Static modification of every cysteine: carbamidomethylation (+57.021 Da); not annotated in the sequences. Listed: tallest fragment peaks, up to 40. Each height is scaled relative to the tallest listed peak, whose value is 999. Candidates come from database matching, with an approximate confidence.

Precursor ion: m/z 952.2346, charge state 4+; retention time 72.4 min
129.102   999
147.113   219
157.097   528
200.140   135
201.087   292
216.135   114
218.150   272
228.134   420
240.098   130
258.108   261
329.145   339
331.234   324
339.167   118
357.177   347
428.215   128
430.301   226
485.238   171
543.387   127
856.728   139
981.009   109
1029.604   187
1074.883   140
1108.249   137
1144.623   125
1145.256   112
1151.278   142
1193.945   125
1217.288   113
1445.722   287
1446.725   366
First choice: (+43.01)-IAEQVASFQEEKSKLDAEVSKWDDSGNDIIVLAK (highly likely, 90%)
Calculated mass: 3804.9058 Da
Precursor error: +0.9 ppm
Explained intensity: 89%
Cleavages seen: 13 of 33
Observed mass: 3804.909 Da
Order not fixed by the main ion series: A6-K21, W22-D23, S25-I29
Interpreted peaks: 129.102 [a1], 157.097 [b1], 228.134 [b2], 1446.725 [y13 isotope], 357.177 [b3], 329.145 [internal-AEQ], 331.234 [y3], 201.087 [internal-AE], 1445.722 [y13], 218.150 [y2], 258.108 [internal-EQ], 430.301 [y4], 147.113 [y1], 1029.604 [y10], 485.238 [b4], 1074.883 [y29+++], 200.140 [a2], 240.098 [internal-EQ-H2O], 428.215 [internal-AEQV], 543.387 [y5], 1144.623 [y11], 339.167 [b3-H2O], 216.135 [internal-KS], 1217.288 [y33+++]

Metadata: The sample material stems from Homo sapiens. Sample conditions: clinical group: histologically normal; time: fetal; material: ovary; extract: basic reversed-phase peptide fractionation; method: basic reversed-phase fractionation, LTQ Orbitrap Elite; fraction: 21. Proteins were digested with trypsin. Fragmentation mode: HCD.